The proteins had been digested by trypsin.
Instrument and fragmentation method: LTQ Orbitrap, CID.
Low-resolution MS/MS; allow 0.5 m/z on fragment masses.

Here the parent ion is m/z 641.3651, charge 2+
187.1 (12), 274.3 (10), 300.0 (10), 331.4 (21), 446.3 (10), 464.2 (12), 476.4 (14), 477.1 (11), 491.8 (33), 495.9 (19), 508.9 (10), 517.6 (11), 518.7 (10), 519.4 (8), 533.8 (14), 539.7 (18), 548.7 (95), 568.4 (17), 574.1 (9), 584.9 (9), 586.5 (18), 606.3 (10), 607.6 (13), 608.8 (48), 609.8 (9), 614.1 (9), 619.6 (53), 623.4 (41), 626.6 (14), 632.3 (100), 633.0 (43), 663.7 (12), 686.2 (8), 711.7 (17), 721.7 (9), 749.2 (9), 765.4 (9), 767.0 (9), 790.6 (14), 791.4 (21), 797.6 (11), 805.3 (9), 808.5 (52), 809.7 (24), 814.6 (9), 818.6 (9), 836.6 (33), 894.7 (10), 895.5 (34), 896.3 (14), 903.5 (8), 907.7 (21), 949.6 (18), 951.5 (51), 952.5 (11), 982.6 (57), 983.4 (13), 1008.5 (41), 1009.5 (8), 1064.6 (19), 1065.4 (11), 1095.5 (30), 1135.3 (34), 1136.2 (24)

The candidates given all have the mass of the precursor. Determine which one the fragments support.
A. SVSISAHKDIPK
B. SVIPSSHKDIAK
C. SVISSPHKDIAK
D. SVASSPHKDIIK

It's C: SVISSPHKDIAK. Matched b and y fragment ions: 10 for A, 16 for B, 18 for C and 5 for D.

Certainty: 0.99
Fragment annotation:
- 331.4: y3
- 446.3: y4
- 808.5: y7
- 895.5: y8
- 982.6: y9
- 491.8: y9++
- 1095.5: y10
- 548.7: y10++
- 187.1: b2
- 836.6: b8
- 951.5: b9
- 476.4: b9++
- 1064.6: b10
- 791.4: y7-NH3
- 632.3: parent-H2O++
- 809.7: y7 M+1
- 896.3: y8 M+1
- 952.5: b9 M+1
- 983.4: y9 M+1
- 1065.4: b10 M+1